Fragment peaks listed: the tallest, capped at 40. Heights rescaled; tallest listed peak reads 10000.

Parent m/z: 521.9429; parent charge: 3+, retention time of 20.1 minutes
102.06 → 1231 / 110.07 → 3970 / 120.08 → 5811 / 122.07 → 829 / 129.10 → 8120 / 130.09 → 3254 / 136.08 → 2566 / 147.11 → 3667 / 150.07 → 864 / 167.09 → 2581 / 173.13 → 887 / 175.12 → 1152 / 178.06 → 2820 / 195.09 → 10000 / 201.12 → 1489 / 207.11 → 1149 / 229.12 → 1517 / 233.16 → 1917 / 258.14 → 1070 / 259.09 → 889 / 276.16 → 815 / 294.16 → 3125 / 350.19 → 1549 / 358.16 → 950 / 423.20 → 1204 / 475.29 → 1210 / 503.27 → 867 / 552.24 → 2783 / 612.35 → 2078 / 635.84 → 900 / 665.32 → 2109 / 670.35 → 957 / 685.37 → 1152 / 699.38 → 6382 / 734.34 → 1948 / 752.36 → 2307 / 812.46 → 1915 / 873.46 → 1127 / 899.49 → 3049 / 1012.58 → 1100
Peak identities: 147.11: y1; 475.29: y4; 612.35: y5; 699.38: y6; 350.19: y6 2+; 812.46: y7; 899.49: y8; 1012.58: y9; 635.84: y11 2+; 685.37: y12 2+; 195.09: b2; 294.16: b3; 423.20: b4; 552.24: b5; 665.32: b6; 752.36: b7; 129.10: y1-H2O; 130.09: y1-NH3; 734.34: b7-H2O; 167.09: a2; 173.13: int LS-CO; 201.12: int LS; 229.12: int VE; 259.09: int EE; 358.16: int VEE; 102.06: imm. E; 110.07: imm. H
Peptide call: GHVEELSISHQSLK (prob. 99%)
Modifications: none; Formula: C67H110N20O23; Calculated monoisotopic mass: 1562.8053 Da; Precursor mass error: +1.0 ppm; Explained intensity: 76%; Protein match: Dystonin (DST, Q03001); Protein positions: 3470-3483; Organism: Homo sapiens; Neutral mass: 1562.807 Da; Order taken from the database: G1-H2, Q11-L13

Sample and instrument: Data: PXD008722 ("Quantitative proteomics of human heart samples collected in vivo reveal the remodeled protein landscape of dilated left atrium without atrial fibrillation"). Taxonomy: Homo sapiens. The sample: material: right atrium biopsy; clinical group: mitral valve regurgitation; fraction: 5. Protease: trypsin. Note that the data were acquired on Q Exactive with HCD fragmentation.